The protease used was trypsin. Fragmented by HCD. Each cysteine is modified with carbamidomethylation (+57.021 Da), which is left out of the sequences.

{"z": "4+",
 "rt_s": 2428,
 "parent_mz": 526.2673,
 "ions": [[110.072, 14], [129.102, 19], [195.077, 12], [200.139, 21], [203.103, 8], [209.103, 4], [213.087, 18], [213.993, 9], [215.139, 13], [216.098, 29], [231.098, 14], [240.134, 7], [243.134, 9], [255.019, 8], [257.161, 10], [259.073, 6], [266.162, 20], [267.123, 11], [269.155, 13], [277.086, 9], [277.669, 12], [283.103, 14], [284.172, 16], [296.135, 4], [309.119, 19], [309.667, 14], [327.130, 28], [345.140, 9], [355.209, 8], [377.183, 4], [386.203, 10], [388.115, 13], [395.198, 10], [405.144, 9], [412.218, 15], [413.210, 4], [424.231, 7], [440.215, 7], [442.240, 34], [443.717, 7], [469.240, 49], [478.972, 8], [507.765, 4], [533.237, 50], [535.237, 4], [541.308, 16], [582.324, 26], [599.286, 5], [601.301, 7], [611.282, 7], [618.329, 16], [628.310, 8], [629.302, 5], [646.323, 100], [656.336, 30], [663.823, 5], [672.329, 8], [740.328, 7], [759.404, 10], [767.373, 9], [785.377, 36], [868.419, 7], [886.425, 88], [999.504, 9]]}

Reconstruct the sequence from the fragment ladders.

From precursor m/z 526.2673 and charge 4+, the neutral mass comes to 2101.040 Da.

The y series goes from the C-terminus, and its starting value is water plus a proton (19.018):
y2 284.172: +265.154 = possibly H + K
y3 355.209: +71.037 = A
y4 442.240: +87.031 = S
y5 541.308: +99.068 = V
y6 656.336: +115.028 = D
y7 785.377: +129.041 = E
y8 886.425: +101.048 = T
y9 999.504: +113.079 = L/I
What is left from the last y ion to MH+: 1102.54 = a gap of unknown composition

The b series goes from the N-terminus, and its starting value is a proton (1.007):
b2 257.161: +256.154 = possibly K + Q
b3 386.203: +129.042 = E
b4 533.237: +147.034 = M(+15.99)
b5 646.323: +113.086 = L/I
b6 759.404: +113.081 = L/I

Given the precursor mass, the b ion at 759.404 and the y ion at 999.504 break bonds that are 344.15 apart: a gap of unknown composition

Sequence with mass gaps: [256.154 Da]EM(+15.99)LL[344.15 Da]LTEDVSA[265.154 Da]. Leu and Ile weigh the same, so both are written L.

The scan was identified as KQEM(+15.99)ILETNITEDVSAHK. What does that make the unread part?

KQ accounts for the 256.154 gap (calc. 256.154).
ETN accounts for the 344.15 gap (calc. 344.133).
HK accounts for the 265.154 gap (calc. 265.154).
Total: 2101.036 Da calculated, 2101.040 Da from the precursor.

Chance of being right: 0.99
Annotation: 110.072: H immonium, 129.102: y1-H2O, 203.103: ET-CO internal, 209.103: AH internal, 213.087: ET-H2O internal, 215.139: IT internal, 216.098: TN internal, 231.098: ET internal, 240.134: b2-NH3, 243.134: LE internal, 257.161: b2, 259.073: EM(+15.99)-H2O internal, 266.162: y2-H2O, 267.123: b4^2+, 277.086: EM(+15.99) internal, 284.172: y2, 296.135: SAH internal, 327.130: ETN-H2O internal, 345.140: ETN internal, 355.209: y3, 386.203: b3, 405.144: QEM(+15.99) internal, 424.231: y4-H2O, 442.240: y4, 443.717: y8^2+, 469.240: b4-CH4SO, 533.237: b4, 541.308: y5, 582.324: b5-CH4SO, 599.286: y11-NH3^2+, 618.329: a5, 628.310: b5-H2O, 629.302: b5-NH3, 646.323: b5, 656.336: y6, 672.329: y12^2+, 759.404: b6, 767.373: y7-H2O, 785.377: y7, 868.419: y8-H2O, 886.425: y8, 999.504: y9